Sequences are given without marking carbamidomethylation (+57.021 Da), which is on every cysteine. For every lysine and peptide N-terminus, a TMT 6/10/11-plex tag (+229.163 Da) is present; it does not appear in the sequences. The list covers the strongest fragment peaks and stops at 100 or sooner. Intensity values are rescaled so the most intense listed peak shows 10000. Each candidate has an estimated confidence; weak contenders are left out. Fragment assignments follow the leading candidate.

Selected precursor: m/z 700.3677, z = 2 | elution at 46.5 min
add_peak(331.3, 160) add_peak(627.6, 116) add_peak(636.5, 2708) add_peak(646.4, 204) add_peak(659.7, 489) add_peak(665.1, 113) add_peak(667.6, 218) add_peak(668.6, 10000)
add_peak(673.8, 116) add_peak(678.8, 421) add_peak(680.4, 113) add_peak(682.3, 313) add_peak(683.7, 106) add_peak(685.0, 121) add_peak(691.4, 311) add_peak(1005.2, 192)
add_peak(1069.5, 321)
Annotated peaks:
y8	1069.5
precursor-H2O²⁺	691.4
Candidate peptides:
  TPVQM[Oxidation]M[Oxidation]YLR (prob. 0.60)

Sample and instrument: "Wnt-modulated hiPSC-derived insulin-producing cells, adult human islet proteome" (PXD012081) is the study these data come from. Origin (species): Homo sapiens. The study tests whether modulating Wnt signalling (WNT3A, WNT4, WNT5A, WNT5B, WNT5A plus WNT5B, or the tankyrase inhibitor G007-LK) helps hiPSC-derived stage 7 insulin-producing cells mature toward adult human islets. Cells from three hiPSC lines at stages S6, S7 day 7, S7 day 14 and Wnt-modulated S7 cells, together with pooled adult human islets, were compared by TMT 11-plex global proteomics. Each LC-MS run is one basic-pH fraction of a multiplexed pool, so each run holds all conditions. Proteolytic enzyme: trypsin. Measured on Orbitrap Fusion (CID). Fragments were measured at unit resolution, so match them within 0.5 m/z.